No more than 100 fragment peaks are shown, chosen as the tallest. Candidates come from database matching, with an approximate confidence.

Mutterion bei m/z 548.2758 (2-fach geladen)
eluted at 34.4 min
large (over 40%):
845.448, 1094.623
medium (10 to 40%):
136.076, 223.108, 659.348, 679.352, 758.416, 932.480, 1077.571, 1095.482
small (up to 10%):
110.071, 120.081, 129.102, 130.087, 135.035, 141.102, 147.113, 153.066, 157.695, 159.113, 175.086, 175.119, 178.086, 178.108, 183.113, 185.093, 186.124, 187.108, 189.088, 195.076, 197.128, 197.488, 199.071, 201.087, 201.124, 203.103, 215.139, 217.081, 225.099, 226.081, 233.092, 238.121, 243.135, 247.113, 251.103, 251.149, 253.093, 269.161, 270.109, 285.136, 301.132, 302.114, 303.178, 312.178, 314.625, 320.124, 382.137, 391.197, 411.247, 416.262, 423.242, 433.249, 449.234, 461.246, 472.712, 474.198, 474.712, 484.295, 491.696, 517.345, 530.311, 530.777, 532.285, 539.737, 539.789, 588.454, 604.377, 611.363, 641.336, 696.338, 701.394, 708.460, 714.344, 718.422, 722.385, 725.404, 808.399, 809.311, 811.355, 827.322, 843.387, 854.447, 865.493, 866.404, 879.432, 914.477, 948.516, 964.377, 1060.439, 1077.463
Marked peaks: 175.119 = y1 | 303.178 = y2 | 416.262 = y3 | 659.348 = y5 | 758.416 = y6 | 845.448 = y7 | 932.480 = y8 | 251.103 = b2 | 641.336 = y5-H2O | 914.477 = y8-H2O | 233.092 = b2-H2O | 320.124 = b3-H2O | 223.108 = a2 | 136.076 = immonium Y
Peptide call: YSSVENIQR (0.99)
PTMs: none
Molecular formula: C46H74N14O17
Theoretical neutral mass: 1094.5356 Da
Backbone bonds with an ion: 7 of 8
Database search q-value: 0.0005
Source protein: Junction plakoglobin (JUP, P14923)
Location: 594-602
Protein's organism: Homo sapiens
Precursor neutral mass: 1094.537 Da
Stretches of unproven order: E5-N6
Probably mixed in: DTAEFAANTR/2 at m/z 548.26, with 217.081 = b2 | 461.246 = y4 | 532.285 = y5 | 679.352 = y6 | 808.399 = y7 | 879.432 = y8

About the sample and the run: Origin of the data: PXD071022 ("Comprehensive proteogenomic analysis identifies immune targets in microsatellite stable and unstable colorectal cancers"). Sample origin: Homo sapiens. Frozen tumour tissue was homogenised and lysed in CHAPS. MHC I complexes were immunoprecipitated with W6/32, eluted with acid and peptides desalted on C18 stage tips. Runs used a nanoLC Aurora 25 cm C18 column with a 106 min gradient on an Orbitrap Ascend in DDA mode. Conditions of this sample: material: primary tumor tissue (colon); clinical group: colorectal adenocarcinoma; extract: HLA class I peptides (W6/32 immunoprecipitation). The samples were not digested with a protease. Analysis was carried out on Orbitrap Ascend.